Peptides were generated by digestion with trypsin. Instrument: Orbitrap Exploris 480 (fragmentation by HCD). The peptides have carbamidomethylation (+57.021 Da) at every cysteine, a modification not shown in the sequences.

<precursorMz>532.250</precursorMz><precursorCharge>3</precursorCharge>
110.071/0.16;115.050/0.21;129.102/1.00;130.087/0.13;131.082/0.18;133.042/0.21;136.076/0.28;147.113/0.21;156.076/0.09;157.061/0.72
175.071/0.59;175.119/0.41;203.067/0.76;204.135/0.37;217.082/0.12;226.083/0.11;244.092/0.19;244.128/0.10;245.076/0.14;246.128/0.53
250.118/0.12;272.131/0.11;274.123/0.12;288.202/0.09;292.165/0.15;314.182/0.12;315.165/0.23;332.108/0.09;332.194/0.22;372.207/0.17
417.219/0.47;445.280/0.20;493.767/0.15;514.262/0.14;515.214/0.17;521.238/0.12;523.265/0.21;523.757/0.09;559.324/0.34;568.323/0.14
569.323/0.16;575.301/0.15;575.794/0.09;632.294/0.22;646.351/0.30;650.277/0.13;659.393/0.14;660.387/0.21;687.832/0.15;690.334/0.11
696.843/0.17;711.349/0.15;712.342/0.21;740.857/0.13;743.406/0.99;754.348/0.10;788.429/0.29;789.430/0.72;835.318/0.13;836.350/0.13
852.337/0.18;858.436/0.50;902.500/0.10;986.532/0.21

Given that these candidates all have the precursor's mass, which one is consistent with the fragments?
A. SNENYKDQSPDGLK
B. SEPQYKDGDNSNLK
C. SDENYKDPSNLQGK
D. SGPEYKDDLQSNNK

C fits best. Tally of matched b and y ions: 3 for A, 4 for B, 17 for C and 3 for D.

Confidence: confident, 99%
Fragment ions:
y_1-H2O	129.102
y_1-NH3	130.087
Imm-Y	136.076
y_1	147.113
a_2	175.071
b_2	203.067
y_2	204.135
internal DE-CO	217.082
internal EN-H2O	226.083
internal EN	244.092
internal KD	244.128
internal DE	245.076
internal YK	292.165
y_3-H2O	314.182
y_3-NH3	315.165
b_3	332.108
y_3	332.194
y_7++	372.207
y_4	445.280
y_9++	493.767
internal NYKD	521.238
y_5	559.324
y_10++	575.301
y_6	646.351
y_12-H2O++	687.832
y_12++	696.843
y_7	743.406
y_13++	754.348
b_7-NH3	835.318
b_7	852.337
y_8	858.436
y_9	986.532